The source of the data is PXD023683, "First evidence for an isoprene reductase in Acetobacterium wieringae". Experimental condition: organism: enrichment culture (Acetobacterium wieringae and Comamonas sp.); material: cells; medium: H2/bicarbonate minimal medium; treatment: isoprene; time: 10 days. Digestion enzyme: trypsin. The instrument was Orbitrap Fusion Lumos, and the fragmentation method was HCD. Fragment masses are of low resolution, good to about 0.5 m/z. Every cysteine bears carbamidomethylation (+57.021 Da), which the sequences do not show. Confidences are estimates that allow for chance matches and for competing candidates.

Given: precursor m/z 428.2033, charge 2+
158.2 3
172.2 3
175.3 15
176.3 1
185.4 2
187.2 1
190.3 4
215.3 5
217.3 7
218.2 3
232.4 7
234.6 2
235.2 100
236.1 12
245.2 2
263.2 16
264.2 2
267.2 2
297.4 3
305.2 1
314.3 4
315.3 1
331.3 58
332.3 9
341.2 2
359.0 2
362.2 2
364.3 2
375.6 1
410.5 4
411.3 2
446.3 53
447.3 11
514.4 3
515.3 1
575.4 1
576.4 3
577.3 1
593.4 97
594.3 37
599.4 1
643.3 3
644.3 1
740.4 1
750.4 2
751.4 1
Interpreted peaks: 175.3: y1 +R, 331.3: y3 +VG, 446.3: y4 +D, 593.4: y5 +F, 297.4: y5(2+), 263.2: b2 +DF, 158.2: y1-NH3, 314.3: y3-NH3, 576.4: y5-NH3, 245.2: b2-H2O, 235.2: a2, 447.3: y4 isotope, 577.3: y5-NH3 isotope, 594.3: y5 isotope
Peptide call: DFFDVGR, near certain, 99%
Theoretical neutral mass: 854.3923 Da | Error: -0.3 ppm | Bonds covered: 4 of 6